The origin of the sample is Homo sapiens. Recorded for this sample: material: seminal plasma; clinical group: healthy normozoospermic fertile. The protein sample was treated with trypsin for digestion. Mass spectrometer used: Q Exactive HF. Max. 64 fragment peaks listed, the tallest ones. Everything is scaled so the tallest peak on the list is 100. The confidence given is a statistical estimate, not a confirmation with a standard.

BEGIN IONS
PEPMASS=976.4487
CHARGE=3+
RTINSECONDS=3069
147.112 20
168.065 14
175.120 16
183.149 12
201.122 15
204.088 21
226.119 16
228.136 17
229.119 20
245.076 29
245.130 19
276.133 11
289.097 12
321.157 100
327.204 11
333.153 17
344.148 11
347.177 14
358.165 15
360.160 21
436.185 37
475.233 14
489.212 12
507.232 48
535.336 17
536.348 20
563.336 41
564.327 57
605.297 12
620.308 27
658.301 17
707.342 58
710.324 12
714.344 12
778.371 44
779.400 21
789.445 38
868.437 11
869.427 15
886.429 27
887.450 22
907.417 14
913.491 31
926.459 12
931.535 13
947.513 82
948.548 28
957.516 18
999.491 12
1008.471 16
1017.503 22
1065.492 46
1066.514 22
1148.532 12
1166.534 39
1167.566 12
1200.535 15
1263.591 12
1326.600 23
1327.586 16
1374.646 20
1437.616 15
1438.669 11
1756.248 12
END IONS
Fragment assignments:
y2	321.157
y6	707.342
y4	507.232
y10	1065.492
y7	778.371
y11	1166.534
y3	436.185
internal DE	245.076
y5	620.308
b10	886.429
internal MLD	360.160
y1	147.112
internal LD	229.119
b14	1374.646
internal IM	245.130
internal VQ	228.136
b8-H2O	658.301
internal FGQ	333.153
y9	1008.471
internal SL	201.122
b10-NH3	869.427
y13-NH3	1437.616
b4	347.177
y8	907.417
b5	475.233
b11-H2O	999.491
y11-H2O	1148.532
y4-H2O	489.212
internal QC[+57.0215]	289.097
b10-H2O	868.437
internal DEV	344.148
internal AFG	276.133
First choice: AAFGQGSGPIMLDEVQC[+57.0215]TGTEASLADC[+71.0371]K
Reliability: 0.90
Elemental formula: C121H195N33O45S3 | Monoisotopic mass: 2926.3147 Da | Species: Homo sapiens